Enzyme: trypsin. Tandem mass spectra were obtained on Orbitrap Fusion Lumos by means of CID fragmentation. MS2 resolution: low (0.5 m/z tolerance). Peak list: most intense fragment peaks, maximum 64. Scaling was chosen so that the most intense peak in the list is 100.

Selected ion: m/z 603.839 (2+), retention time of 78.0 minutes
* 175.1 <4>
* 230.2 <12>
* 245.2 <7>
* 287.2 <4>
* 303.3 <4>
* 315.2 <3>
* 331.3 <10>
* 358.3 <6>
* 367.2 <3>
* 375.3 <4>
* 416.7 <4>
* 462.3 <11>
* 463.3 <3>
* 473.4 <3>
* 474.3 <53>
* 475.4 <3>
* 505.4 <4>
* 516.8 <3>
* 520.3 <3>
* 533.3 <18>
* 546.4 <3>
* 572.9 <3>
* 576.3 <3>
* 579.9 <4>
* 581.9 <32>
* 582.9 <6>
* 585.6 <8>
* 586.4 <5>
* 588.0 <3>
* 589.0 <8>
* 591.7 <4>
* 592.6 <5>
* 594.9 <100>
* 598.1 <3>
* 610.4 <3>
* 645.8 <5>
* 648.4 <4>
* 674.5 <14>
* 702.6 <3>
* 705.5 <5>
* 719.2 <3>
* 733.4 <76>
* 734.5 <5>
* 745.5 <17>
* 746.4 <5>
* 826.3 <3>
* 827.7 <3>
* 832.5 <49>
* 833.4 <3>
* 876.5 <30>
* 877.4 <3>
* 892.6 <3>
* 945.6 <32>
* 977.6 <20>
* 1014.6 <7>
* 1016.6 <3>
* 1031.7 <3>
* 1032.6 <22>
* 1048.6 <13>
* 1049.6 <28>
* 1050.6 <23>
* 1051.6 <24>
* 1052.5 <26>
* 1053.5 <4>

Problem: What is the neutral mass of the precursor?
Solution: The calculation (m/z − 1.00728) × 2 returns 1205.663 Da.

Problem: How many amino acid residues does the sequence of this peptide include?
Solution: Length: 9 residues.

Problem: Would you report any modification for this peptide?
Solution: Yes, this peptide carries a TMT 6/10/11-plex tag on the N-terminus.

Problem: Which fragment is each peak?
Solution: 175.1 [y1], 375.3 [y3], 474.3 [y4], 674.5 [y6], 745.5 [y7], 876.5 [y8], 331.3 [b1], 462.3 [b2], 533.3 [b3], 733.4 [b5], 832.5 [b6], 945.6 [b7], 1032.6 [b8], 245.2 [y2-NH3], 358.3 [y3-NH3], 1014.6 [b8-H2O], 303.3 [a1], 505.4 [a3], 576.3 [a4], 594.9 [prec-H2O 2+], 463.3 [b2 isotope], 475.4 [y4 isotope], 734.5 [b5 isotope], 746.4 [y7 isotope], 833.4 [b6 isotope], 877.4 [y8 isotope]

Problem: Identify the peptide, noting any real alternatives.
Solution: [TMT6plex]-TMAAEVLSR
Assignment confidence: 99%

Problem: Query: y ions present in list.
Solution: y1, y3, y4, y6, y7 and y8.

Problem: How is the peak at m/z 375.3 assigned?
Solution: m/z 375.3 is due to y3, that is, the last 3 residues (LSR), charge 1+.

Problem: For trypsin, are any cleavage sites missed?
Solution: No site was missed.